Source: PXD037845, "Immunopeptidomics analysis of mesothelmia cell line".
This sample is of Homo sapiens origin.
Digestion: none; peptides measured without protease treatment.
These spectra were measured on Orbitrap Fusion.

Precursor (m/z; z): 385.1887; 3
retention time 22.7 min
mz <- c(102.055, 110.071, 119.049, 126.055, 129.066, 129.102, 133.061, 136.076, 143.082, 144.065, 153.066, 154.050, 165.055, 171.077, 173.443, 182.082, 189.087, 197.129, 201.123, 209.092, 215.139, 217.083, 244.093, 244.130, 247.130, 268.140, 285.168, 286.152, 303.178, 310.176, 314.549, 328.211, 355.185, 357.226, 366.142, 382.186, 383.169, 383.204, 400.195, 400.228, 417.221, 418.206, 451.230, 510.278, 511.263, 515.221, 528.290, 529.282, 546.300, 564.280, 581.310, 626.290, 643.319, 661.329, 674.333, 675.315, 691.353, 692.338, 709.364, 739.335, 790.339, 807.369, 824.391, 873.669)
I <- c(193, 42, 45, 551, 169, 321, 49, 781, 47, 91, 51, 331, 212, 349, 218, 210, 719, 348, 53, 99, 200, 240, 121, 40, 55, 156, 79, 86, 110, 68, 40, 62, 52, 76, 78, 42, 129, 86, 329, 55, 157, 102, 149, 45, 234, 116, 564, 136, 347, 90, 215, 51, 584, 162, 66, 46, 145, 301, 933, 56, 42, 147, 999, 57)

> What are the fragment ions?
182.082 y1, 310.176 y2, 581.310 y4, 709.364 y5, 355.185 y5^2+, 824.391 y6, 217.083 b2, 564.280 y4-17, 691.353 y5-18, 692.338 y5-17, 807.369 y6-17, 189.087 a2, 400.195 int. DQR, 400.228 int. RDK, 515.221 int. DQRD, 528.290 int. QRDK, 102.055 imm E, 136.076 imm Y

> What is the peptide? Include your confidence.
SEIDQRDKY - very high

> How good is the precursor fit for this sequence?
m/z (calc) = 385.1876; error = +2.7 ppm.

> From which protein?
WASH complex subunit 4 (WASHC4, Q2M389), residues 307 to 315.

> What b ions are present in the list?
b2.